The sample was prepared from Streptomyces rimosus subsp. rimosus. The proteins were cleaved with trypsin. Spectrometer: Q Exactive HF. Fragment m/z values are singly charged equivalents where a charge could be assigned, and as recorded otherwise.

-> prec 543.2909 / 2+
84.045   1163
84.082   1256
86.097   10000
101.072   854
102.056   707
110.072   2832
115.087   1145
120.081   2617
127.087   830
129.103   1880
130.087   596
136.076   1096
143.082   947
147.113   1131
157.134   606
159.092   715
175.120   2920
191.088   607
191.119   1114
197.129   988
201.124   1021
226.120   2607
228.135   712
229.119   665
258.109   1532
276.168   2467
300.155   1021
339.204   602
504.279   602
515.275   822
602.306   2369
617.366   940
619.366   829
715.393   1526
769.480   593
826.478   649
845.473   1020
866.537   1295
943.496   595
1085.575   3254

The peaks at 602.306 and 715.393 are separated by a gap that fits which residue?
Taking the difference yields 113.087, in agreement with leucine or isoleucine (L/I), residue mass 113.084.

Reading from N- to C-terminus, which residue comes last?
It is arginine (R).

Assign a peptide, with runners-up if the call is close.
AADLLSGPWR 0.99

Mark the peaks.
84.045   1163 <?>
84.082   1256 <?>
86.097   10000 <imm. L/I>
101.072   854 <?>
102.056   707 <?>
110.072   2832 <?>
115.087   1145 <a2>
120.081   2617 <?>
127.087   830 <?>
129.103   1880 <?>
130.087   596 <?>
136.076   1096 <?>
143.082   947 <b2>
147.113   1131 <?>
157.134   606 <?>
159.092   715 <imm. W>
175.120   2920 <y1>
191.088   607 <?>
191.119   1114 <?>
197.129   988 <?>
201.124   1021 <?>
226.120   2607 <?>
228.135   712 <?>
229.119   665 <?>
258.109   1532 <b3>
276.168   2467 <?>
300.155   1021 <internal-ADL>
339.204   602 <?>
504.279   602 <?>
515.275   822 <y4>
602.306   2369 <y5>
617.366   940 <?>
619.366   829 <?>
715.393   1526 <y6>
769.480   593 <?>
826.478   649 <?>
845.473   1020 <?>
866.537   1295 <?>
943.496   595 <y8>
1085.575   3254 <prec>

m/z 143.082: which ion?
The m/z 143.082 peak is b2, meaning the first 2 residues (AA), charge 1+.

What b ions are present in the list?
b2 and b3.

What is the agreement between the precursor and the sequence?
Against the calculated m/z of 543.2905, the error is +0.6 ppm.